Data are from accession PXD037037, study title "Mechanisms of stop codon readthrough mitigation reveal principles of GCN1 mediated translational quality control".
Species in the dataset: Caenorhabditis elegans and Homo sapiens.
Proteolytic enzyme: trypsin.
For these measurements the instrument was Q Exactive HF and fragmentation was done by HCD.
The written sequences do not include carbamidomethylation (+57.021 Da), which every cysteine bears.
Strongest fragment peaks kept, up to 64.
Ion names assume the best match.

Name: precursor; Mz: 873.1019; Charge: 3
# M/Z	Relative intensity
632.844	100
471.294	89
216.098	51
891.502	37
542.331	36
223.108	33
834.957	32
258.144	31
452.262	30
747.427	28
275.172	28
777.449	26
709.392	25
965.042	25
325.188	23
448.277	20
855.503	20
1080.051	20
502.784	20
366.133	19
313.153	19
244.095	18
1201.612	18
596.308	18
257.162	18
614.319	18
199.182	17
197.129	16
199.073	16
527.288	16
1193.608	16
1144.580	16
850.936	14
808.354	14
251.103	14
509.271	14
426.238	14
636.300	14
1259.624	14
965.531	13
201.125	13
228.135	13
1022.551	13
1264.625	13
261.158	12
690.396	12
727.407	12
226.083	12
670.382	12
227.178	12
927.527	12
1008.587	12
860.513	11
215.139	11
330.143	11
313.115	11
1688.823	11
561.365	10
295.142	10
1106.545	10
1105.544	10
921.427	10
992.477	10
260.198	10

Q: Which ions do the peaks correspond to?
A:
* 275.172 = y2
* 471.294 = y4
* 542.331 = y5
* 927.527 = y9
* 670.382 = y12^2+
* 777.449 = y14^2+
* 834.957 = y15^2+
* 891.502 = y16^2+
* 965.042 = y17^2+
* 1022.551 = y18^2+
* 1080.051 = y19^2+
* 1144.580 = y20^2+
* 1201.612 = y21^2+
* 216.098 = b2
* 330.143 = b3
* 257.162 = y2-H2O
* 258.144 = y2-NH3
* 199.073 = b2-NH3
* 313.115 = b3-NH3
* 325.188 = int PVQ

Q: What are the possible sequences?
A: TNNEDDFLDTLRQQGQSIAPVQK, probability 99%